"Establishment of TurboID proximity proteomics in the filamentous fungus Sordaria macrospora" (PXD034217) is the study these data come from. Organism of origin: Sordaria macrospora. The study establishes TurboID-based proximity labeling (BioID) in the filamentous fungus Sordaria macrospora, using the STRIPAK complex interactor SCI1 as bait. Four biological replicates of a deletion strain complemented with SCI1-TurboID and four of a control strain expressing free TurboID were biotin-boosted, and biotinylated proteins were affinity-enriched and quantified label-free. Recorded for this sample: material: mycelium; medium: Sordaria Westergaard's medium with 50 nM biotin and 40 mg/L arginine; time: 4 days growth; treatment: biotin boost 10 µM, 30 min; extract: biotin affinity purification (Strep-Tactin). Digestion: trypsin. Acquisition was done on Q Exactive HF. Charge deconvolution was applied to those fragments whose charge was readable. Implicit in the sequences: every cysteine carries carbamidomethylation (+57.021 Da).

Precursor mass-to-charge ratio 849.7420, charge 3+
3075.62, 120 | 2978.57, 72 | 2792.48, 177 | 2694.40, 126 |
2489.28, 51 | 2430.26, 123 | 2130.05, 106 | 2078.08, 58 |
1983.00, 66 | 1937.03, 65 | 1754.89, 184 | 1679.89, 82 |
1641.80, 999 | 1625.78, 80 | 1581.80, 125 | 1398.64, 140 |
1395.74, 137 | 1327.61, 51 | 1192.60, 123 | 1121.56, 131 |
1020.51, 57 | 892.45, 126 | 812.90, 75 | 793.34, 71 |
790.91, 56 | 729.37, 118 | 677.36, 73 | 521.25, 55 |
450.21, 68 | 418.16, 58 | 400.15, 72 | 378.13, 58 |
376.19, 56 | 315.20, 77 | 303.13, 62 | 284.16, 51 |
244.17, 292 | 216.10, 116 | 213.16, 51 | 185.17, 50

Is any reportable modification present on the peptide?
No modifications to list.

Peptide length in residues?
The peptide is 25 residues long.

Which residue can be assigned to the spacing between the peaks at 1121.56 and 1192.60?
The spacing comes out at 71.04. That corresponds to alanine (A), residue mass 71.04.

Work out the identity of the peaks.
b3 = 216.10; y2 = 244.17; b4 = 303.13; y3 = 315.20; internal FDL = 376.19; internal DFD = 378.13; b5-H2O = 400.15; b5 = 418.16; internal PSHQ = 450.21; internal PSHQA = 521.25; y7 = 677.36; y14++ = 729.37; b8 = 793.34; y16-NH3++ = 812.90; y9 = 892.45; y10 = 1020.51; y11 = 1121.56; y12 = 1192.60; y16 = 1641.80; y17 = 1754.89; y19 = 1983.00

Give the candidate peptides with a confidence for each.
SGASDFDLIPSHQATQSQGSFAAPK
Est. probability: 99%